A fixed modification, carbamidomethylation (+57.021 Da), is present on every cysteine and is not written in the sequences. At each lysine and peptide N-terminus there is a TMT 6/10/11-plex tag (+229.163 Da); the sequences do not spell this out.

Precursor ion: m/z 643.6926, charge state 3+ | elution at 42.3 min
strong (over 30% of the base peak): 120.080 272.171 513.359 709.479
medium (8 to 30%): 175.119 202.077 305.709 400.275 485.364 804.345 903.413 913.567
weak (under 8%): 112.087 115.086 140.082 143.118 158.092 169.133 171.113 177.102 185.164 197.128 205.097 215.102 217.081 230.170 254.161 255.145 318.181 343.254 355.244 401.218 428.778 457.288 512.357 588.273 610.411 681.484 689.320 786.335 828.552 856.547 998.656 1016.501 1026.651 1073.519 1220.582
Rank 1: LGIPVFGIVDTNSDPR (0.99)
Mods: only the fixed ones
Elemental formula: C84[13C]4H142N21[15N]O26
Calculated monoisotopic mass: 1928.0570 Da
Precursor mass error: -0.5 ppm
Bond coverage: 13 of 15
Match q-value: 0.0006
Stretches of unproven order: N12-D14
Labelled peaks: 112.087 -> imm R-NH3; 120.080 -> imm F; 143.118 -> GI-CO internal; 158.092 -> y1-NH3; 169.133 -> PV-CO internal; 171.113 -> GI internal; 175.119 -> y1; 177.102 -> FG-CO internal; 197.128 -> PV internal; 205.097 -> FG internal; 215.102 -> VD internal; 217.081 -> DT internal; 230.170 -> whole tag; 254.161 -> y2-H2O; 255.145 -> y2-NH3; 272.171 -> y2; 318.181 -> FGI internal; 343.254 -> b1; 400.275 -> b2; 401.218 -> PVFG internal; 485.364 -> a3; 513.359 -> b3; 588.273 -> y5; 610.411 -> b4; 681.484 -> a5; 689.320 -> y6; 709.479 -> b5; 786.335 -> y7-H2O; 804.345 -> y7; 828.552 -> a6; 856.547 -> b6; 903.413 -> y8; 913.567 -> b7; 998.656 -> a8; 1016.501 -> y9; 1026.651 -> b8; 1073.519 -> y10; 1220.582 -> y11

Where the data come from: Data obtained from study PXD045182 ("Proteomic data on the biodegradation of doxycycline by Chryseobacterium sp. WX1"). The sample derives from Chryseobacterium sp. P567. Recorded for this sample: strain: WX1; material: cells; time: 24 h; medium: doxycycline degradation medium. Digestion of the proteins employed trypsin. Which instrument and fragmentation? Orbitrap Exploris 480 and HCD.